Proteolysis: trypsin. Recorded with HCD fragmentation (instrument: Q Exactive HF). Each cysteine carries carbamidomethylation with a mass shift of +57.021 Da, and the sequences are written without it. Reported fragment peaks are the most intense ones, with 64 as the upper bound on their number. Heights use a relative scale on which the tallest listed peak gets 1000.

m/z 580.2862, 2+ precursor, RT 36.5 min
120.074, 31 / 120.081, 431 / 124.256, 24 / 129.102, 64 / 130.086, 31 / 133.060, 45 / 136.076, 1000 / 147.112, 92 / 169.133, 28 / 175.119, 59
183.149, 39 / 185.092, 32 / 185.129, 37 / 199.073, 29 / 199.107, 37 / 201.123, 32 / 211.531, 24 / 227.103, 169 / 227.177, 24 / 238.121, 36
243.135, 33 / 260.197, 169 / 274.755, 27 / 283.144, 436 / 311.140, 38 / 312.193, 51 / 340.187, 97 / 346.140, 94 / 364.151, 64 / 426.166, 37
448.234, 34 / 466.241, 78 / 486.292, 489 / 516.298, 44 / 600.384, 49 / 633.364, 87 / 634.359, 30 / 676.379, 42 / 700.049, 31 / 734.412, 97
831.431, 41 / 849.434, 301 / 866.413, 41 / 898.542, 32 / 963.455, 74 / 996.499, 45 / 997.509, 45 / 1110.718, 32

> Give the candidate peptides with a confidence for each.
YFDTFPEIK
Reliability: 99%

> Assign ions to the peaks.
- 120.081: immonium F
- 129.102: y1-H2O
- 130.086: y1-NH3
- 136.076: immonium Y
- 147.112: y1
- 199.107: internal-PE-CO
- 227.103: internal-PE
- 243.135: internal-EI
- 260.197: y2
- 283.144: a2
- 311.140: b2
- 340.187: internal-PEI
- 346.140: internal-FDT-H2O
- 364.151: internal-FDT
- 426.166: b3
- 486.292: y4
- 633.364: y5
- 734.412: y6
- 831.431: y7-H2O
- 849.434: y7
- 996.499: y8
- 997.509: y8 isotope

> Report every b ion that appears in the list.
b2 and b3.

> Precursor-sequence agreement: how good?
The calculated m/z equals 580.2871; accordingly, the error equals -1.6 ppm.

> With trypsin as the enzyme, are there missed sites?
Missed cleavages: none.